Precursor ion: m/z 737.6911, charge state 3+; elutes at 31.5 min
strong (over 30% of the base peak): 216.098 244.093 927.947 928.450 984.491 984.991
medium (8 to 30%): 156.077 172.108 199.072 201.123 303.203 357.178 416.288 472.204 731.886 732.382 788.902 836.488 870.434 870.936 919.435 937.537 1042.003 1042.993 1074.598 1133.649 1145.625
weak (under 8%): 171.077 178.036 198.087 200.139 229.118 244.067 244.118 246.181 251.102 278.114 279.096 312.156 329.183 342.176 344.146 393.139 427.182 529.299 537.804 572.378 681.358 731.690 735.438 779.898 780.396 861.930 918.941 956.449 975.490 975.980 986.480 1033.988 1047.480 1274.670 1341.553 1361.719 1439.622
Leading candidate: [+57.0215]-ADIDYNTSEAHTTYGVIGVK
Confidence: 0.40
Not ruled out: [+57.0215]-ADIDYNTSEAHTTYGVLGVK (prob. 0.40)
Precursor neutral mass: 2210.051 Da
Fragment assignments for the first candidate: 201.123 = int. DI-CO, 216.098 = a2, 229.118 = int. DI, 244.093 = b2, 246.181 = y2, 251.102 = int. DY-CO, 278.114 = int. YN, 279.096 = int. DY, 303.203 = y3, 329.183 = a3, 344.146 = int. DID, 357.178 = b3, 393.139 = int. DYN, 416.288 = y4, 472.204 = b4, 537.804 = y10 2+, 572.378 = y6, 681.358 = y13 2+, 731.690 = precursor-H2O 3+, 731.886 = y14 2+, 732.382 = y14 2+ isotope, 735.438 = y7, 779.898 = y15-H2O 2+, 780.396 = y15-NH3 2+, 788.902 = y15 2+, 836.488 = y8, 870.434 = y16 2+, 870.936 = y16 2+ isotope, 918.941 = y17-H2O 2+, 919.435 = y17-NH3 2+, 927.947 = y17 2+, 928.450 = y17 2+ isotope, 937.537 = y9, 975.490 = y18-H2O 2+, 975.980 = y18-NH3 2+, 984.491 = y18 2+, 984.991 = y18 2+ isotope, 1042.003 = y19 2+, 1074.598 = y10, 1145.625 = y11, 1274.670 = y12, 1361.719 = y13

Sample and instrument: The sample: method: data-dependent acquisition. Protease used: trypsin. Fragmentation technique: HCD.